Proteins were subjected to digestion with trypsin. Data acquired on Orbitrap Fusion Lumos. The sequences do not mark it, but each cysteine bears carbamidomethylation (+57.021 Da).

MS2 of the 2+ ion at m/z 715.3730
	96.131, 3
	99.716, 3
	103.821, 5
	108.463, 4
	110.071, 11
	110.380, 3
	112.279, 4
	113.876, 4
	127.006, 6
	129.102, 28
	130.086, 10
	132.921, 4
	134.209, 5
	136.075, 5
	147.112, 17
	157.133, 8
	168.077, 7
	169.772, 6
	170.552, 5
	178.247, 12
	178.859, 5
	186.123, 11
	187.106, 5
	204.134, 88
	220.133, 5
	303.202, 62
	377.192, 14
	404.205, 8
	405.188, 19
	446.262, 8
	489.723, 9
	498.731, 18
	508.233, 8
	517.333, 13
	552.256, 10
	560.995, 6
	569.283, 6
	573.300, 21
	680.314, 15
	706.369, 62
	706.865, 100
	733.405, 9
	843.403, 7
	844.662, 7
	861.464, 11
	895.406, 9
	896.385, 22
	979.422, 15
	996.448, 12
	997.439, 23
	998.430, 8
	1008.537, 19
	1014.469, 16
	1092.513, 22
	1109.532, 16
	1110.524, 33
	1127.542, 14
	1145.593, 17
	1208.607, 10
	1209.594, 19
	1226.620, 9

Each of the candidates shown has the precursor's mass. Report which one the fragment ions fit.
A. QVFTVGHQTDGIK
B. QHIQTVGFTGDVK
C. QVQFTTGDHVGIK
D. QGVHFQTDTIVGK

It is D, QGVHFQTDTIVGK. Series b and y, matched ions: 1 for A, 1 for B, 2 for C and 13 for D.

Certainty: 0.99
Peaks accounted for: 110.071 Imm-H | 129.102 y1-H2O | 130.086 y1-NH3 | 147.112 y1 | 168.077 b2-H2O | 186.123 y2-H2O | 187.106 y2-NH3 | 204.134 y2 | 303.202 y3 | 404.205 b4-H2O | 405.188 b4-NH3 | 498.731 b9-H2O^2 | 517.333 y5 | 552.256 b5-NH3 | 569.283 b5 | 573.300 y10^2 | 680.314 b6-NH3 | 706.369 prec-H2O^2 | 706.865 prec-NH3^2 | 733.405 y7 | 861.464 y8 | 895.406 b8-H2O | 896.385 b8-NH3 | 996.448 b9-H2O | 997.439 b9-NH3 | 1008.537 y9 | 1014.469 b9 | 1109.532 b10-H2O | 1110.524 b10-NH3 | 1127.542 b10 | 1145.593 y10 | 1208.607 b11-H2O | 1209.594 b11-NH3 | 1226.620 b11